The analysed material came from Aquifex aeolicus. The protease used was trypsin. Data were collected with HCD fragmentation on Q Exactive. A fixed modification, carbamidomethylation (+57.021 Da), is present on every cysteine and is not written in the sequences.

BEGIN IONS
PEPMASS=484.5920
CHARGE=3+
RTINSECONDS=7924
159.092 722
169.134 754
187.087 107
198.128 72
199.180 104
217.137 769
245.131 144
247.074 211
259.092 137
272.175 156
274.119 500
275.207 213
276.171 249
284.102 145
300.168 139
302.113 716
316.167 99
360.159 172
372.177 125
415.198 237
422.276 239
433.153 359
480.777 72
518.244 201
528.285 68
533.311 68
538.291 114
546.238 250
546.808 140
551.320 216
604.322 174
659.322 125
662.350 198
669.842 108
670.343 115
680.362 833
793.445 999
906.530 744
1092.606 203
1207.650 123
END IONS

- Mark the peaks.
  {"immonium W": 159.092, "a2": 217.137, "b2": 245.131, "internal-MD": 247.074, "internal-EE": 259.092, "internal-WL-28": 272.175, "internal-DW-28": 274.119, "y2": 275.207, "internal-FK": 276.171, "internal-WL": 300.168, "internal-DW": 302.113, "b3": 360.159, "internal-IEE": 372.177, "internal-DWL": 415.198, "y3": 422.276, "internal-MDW": 433.153, "a4": 518.244, "internal-DWLI": 528.285, "y4-18": 533.311, "y8-17(2+)": 538.291, "b4": 546.238, "y8(2+)": 546.808, "y4": 551.320, "y9(2+)": 604.322, "b5": 659.322, "y5-18": 662.350, "y10(2+)": 669.842, "y10(2+) isotope": 670.343, "y5": 680.362, "y6": 793.445, "y7": 906.530, "y8": 1092.606}

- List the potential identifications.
  IMDWLIEEFKK 99%

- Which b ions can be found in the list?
  b2, b3, b4 and b5.